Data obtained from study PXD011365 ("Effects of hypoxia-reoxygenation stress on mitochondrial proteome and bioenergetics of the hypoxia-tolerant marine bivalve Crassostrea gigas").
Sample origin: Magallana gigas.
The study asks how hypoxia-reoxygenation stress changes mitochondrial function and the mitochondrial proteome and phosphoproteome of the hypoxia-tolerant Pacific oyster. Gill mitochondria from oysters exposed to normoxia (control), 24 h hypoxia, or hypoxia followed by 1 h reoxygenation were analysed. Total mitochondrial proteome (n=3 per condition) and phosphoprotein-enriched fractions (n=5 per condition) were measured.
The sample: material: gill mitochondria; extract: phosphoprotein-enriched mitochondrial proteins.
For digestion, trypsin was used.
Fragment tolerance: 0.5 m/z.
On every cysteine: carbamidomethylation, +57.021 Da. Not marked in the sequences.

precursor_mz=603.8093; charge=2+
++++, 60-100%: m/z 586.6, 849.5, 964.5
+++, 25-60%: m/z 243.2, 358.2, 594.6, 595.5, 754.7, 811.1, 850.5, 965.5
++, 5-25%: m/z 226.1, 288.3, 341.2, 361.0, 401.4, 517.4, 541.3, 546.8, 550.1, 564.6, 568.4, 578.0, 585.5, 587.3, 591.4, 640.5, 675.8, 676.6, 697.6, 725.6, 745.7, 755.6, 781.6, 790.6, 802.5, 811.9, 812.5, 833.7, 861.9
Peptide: NQDPTSYLLR (near certain, 99%)
Modified residues: none; Elemental formula: C52H83N15O18; Calculated mass: 1205.6041 Da; Precursor error: -0.0 ppm; Matched intensity: 45%; Bonds covered: 6 of 9; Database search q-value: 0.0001; Neutral mass: 1205.604 Da; Order not fixed by the main ion series: P4-S6, L9-R10
What each peak is: y2 (288.3), y3 (401.4), y4 (564.6), y7 (849.5), y8 (964.5), y9++ (546.8), b2 (243.2), b3 (358.2), b2-NH3 (226.1), b3-NH3 (341.2), y7 13C (850.5), y8 13C (965.5)